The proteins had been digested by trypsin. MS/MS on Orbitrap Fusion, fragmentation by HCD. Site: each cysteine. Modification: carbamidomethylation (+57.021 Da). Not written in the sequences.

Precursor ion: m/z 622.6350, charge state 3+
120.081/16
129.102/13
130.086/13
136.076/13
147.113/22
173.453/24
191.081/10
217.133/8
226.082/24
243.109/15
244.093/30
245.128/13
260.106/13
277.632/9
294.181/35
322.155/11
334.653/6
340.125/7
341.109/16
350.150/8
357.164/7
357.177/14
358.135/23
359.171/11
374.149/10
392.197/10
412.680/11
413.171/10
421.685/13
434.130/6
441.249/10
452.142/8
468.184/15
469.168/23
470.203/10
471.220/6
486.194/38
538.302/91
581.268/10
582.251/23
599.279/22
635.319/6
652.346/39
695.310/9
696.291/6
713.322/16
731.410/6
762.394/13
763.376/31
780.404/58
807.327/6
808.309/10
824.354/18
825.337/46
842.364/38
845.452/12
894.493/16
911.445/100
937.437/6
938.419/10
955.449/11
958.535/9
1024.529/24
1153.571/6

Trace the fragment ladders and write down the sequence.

The precursor's neutral mass is 1864.883 Da, given m/z 622.6350 and charge 3+.

Reading from the C-terminal end, the y series starts at water plus a proton (19.018):
y1 147.113: +128.095 = K
y2 294.181: +147.068 = F
y3 441.249: +147.068 = F
y4 538.302: +97.053 = P
y5 652.346: +114.044 = N
y6 780.404: +128.058 = Q
y7 911.445: +131.041 = M
y8 1024.529: +113.084 = L/I
y9 1153.571: +129.042 = E
Subtracting the last y ion from MH+: 712.32 = a stretch of undetermined residues

b series, N-terminal end first, starting from the mass of a proton (1.007):
b2 243.109: +242.102 = tentatively N + Q, order unknown
b3 358.135: +115.026 = D
b4 486.194: +128.059 = Q
b5 599.279: +113.085 = L/I
b6 713.322: +114.043 = N
b7 842.364: +129.042 = E
b8 955.449: +113.085 = L/I

These singly charged ions give only part of the sequence: <gap 242.102>DQLNELMQNPFFK. Any L could be I.

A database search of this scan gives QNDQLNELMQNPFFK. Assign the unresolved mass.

Gap 242.102 -> QN (242.102)
Peptide mass: 1864.878 Da (calculated).

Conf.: 99%
What each peak is: 120.081 [imm. F]; 129.102 [y1-18]; 130.086 [y1-17]; 147.113 [y1]; 217.133 [int. PF-28]; 226.082 [b2-17]; 243.109 [b2]; 244.093 [int. DQ]; 245.128 [int. PF]; 260.106 [int. MQ]; 294.181 [y2]; 340.125 [b3-18]; 341.109 [b3-17]; 357.177 [int. DQL]; 358.135 [b3]; 359.171 [int. NPF]; 374.149 [int. MQN]; 392.197 [int. PFF]; 441.249 [y3]; 468.184 [b4-18]; 469.168 [b4-17]; 471.220 [int. NDQL]; 486.194 [b4]; 538.302 [y4]; 581.268 [b5-18]; 582.251 [b5-17]; 599.279 [b5]; 635.319 [y5-17]; 652.346 [y5]; 695.310 [b6-18]; 696.291 [b6-17]; 713.322 [b6]; 763.376 [y6-17]; 780.404 [y6]; 824.354 [b7-18]; 825.337 [b7-17]; 842.364 [b7]; 911.445 [y7]; 937.437 [b8-18]; 938.419 [b8-17]; 955.449 [b8]; 1024.529 [y8]; 1153.571 [y9]